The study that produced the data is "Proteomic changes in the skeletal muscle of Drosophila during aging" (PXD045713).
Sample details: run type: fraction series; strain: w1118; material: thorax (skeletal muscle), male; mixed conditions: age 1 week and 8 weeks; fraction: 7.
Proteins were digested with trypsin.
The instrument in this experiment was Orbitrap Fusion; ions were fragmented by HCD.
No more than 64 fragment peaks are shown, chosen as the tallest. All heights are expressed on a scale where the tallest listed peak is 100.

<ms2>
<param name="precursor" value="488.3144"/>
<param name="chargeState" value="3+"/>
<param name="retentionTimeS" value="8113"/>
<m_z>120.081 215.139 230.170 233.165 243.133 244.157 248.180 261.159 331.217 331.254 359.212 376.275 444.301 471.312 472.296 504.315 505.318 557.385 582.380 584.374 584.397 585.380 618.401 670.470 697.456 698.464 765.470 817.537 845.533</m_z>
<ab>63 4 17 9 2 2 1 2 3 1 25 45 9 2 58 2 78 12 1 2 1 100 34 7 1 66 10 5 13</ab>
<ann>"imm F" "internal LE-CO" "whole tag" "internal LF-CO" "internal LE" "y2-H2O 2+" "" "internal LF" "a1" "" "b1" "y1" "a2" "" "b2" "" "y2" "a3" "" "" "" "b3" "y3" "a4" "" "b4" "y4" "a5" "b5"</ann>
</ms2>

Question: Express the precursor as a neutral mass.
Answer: 1461.921 Da, the result of (m/z minus 1.00728) times 3.

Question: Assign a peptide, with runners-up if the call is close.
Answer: (tmt)-ELLLFLEK(tmt)
ID confidence: 99%

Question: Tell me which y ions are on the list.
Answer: y1, y2, y3 and y4.

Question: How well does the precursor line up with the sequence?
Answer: The calculated m/z is 488.3144, so the error is +0.1 ppm.